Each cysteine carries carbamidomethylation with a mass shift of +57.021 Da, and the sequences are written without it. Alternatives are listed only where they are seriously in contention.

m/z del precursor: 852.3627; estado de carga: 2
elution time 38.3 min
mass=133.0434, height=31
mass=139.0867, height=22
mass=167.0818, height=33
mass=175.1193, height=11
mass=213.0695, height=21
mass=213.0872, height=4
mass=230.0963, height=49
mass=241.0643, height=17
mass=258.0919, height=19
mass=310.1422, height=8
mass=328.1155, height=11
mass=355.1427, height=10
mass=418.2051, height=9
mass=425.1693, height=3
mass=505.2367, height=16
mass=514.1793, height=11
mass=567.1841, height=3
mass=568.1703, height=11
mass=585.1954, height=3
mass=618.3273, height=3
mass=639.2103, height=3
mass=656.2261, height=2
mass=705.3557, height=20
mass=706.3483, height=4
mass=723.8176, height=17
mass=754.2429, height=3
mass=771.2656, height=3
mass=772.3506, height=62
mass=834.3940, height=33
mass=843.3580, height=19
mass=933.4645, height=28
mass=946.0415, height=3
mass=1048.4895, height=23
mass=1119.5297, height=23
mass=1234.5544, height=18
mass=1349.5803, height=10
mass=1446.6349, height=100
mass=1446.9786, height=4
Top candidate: CPPDDADVESLSGGER
Confidence in the match: 99%
Chemical formula: C67H106N20O30S; Theoretical neutral mass: 1702.7104 Da; Mass error: +0.2 ppm; Matched intensity: 82%; Bond coverage: 13 of 15; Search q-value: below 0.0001; Species: Paracoccus denitrificans; Measured neutral mass: 1702.711 Da; Residues the ladder does not order: G13-E15
Assignments: 133.0434 is a1, 175.1193 is y1, 213.0872 is int(PD), 230.0963 is a2, 258.0919 is b2, 310.1422 is int(PPD), 328.1155 is int(PDD), 355.1427 is b3, 418.2051 is y4, 425.1693 is int(PPDD), 505.2367 is y5, 514.1793 is int(PDDAD), 567.1841 is b5-18, 585.1954 is b5, 618.3273 is y6, 705.3557 is y7, 723.8176 is y14^2, 771.2656 is b7, 772.3506 is y15^2, 834.3940 is y8, 843.3580 is precursor-18^2, 933.4645 is y9, 1048.4895 is y10, 1119.5297 is y11, 1234.5544 is y12, 1349.5803 is y13, 1446.6349 is y14

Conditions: Material from Paracoccus denitrificans PD1222 was analysed. The sample: strain: PD1222; material: cells; time: mid-exponential phase; extract: SDS lysate, tryptic peptides (SP3). Protease: trypsin. Mass spectrometer used: Q Exactive.